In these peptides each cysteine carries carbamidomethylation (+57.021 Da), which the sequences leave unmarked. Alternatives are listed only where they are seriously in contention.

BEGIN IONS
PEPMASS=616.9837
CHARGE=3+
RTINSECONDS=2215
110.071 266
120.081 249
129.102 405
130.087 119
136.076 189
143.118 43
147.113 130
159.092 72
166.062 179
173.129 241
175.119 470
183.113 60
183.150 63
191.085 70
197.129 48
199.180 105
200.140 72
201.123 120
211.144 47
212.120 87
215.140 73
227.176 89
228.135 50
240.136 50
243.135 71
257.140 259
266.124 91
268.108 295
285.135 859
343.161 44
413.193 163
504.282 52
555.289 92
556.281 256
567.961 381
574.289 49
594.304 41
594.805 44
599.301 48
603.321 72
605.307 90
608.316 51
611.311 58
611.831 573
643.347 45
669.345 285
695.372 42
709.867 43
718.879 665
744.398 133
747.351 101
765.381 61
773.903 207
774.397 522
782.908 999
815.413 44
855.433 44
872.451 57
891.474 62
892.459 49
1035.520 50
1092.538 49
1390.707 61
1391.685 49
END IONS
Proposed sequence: FHQVDINSFTRITDR
Reliability: near certain, 99%
Modified residues: none | Molecular formula: C81H125N25O25 | Theoretical neutral mass: 1847.9278 Da | Neutral mass: 1847.929 Da | Order taken from the database: N7-R11, I12-D14
Matched peaks:
mz,ion
110.071,imm H
120.081,imm F
175.119,y1
197.129,internal IT-H2O
200.140,internal QV-CO
215.140,internal IT
228.135,internal QV
257.140,a2
266.124,internal HQ
285.135,b2
343.161,internal QVD
413.193,b3
504.282,y4
555.289,y9(2+)
567.961,y14(3+)
603.321,y10-NH3(2+)
611.311,precursor-NH3(3+)
611.831,y10(2+)
643.347,y5-NH3
669.345,y11(2+)
709.867,y12-H2O(2+)
718.879,y12(2+)
744.398,y6-NH3
773.903,y13-H2O(2+)
774.397,y13-NH3(2+)
782.908,y13(2+)
891.474,y7-NH3
1092.538,y9-NH3

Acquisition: Tandem mass spectra were obtained by HCD. Material: synthetic peptides.